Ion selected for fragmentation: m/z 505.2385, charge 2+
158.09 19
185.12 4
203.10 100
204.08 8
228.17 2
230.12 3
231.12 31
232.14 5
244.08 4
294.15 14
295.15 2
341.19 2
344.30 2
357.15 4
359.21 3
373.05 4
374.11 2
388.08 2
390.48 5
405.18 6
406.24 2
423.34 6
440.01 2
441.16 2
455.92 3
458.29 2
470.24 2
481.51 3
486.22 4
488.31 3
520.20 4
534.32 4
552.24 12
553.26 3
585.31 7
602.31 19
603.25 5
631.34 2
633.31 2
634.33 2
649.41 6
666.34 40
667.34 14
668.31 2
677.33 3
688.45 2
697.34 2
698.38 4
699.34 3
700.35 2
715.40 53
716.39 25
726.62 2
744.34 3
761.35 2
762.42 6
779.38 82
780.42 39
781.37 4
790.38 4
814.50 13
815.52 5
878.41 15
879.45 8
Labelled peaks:
y2 +M[+15.9949]K 294.15
y3 +E 423.34
y4 +E 552.24
y5 +N 666.34
y6 +I 779.38
y7 +V 878.41
b2 +MV 231.12
b4 +IN 458.29
b6 +EE 716.39
y3-H2O 405.18
y4-H2O 534.32
y6-H2O 761.35
y6-NH3 762.42
b6-H2O 698.38
a2 203.10
y4 isotope 553.26
y5 isotope 667.34
y6 isotope 780.42
y7 isotope 879.45
Assignment: MVINEEM[+15.9949]K
How sure: very strong
PTMs: oxidation on M7; Chemical formula: C41H72N10O15S2; Theoretical neutral mass: 1008.4620 Da; Precursor mass error: +0.4 ppm; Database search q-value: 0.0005; Stretches of unproven order: M7-K8

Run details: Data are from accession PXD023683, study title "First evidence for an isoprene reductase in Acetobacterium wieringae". Pooled cell aggregates bead-beaten, 30 kDa filter washed, FASP with DTT/iodoacetamide and trypsin; nanoLC C18 30 min gradient, Orbitrap Fusion Lumos positive ESI data-dependent acquisition, label-free. Sample conditions: organism: enrichment culture (Acetobacterium wieringae and Comamonas sp.); material: cells; medium: H2/bicarbonate minimal medium; treatment: isoprene; time: 10 days. The enzyme used for digestion was trypsin. Spectra were recorded on Orbitrap Fusion Lumos using HCD fragmentation. MS2 resolution: low (0.5 m/z tolerance).